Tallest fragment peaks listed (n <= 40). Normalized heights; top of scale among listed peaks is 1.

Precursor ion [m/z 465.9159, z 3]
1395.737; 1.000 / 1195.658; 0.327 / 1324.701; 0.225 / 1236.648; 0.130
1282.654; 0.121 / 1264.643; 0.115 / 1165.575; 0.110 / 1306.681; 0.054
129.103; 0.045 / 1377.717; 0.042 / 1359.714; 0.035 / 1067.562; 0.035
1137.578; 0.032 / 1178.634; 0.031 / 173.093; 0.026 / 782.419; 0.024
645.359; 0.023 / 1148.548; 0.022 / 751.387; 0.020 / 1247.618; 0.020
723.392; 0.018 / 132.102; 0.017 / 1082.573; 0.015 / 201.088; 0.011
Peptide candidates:
1. AEKREHEREVL [0.70]
2. AEKREHEREVI [0.25]
These differ only by I and L, which have the same mass.
Observed mass: 1394.726 Da
Explained peaks (first sequence): 132.102 y1; 173.093 a2; 201.088 b2; 645.359 y5; 723.392 a6; 751.387 b6; 782.419 y6; 1067.562 y8; 1137.578 a9; 1148.548 b9-17; 1165.575 b9; 1178.634 y9-17; 1195.658 y9; 1236.648 a10; 1247.618 b10-17; 1264.643 b10; 1306.681 y10-18; 1324.701 y10; 1395.737 parent

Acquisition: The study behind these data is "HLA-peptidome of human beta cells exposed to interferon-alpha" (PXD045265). Species sampled: Homo sapiens. The sample: strain: ECN90 beta-cell line; material: pancreatic beta cells; treatment: interferon-alpha; fraction: even HPLC fractions pool. These are peptides measured without any protease digest. Instrument for these spectra: Q Exactive HF.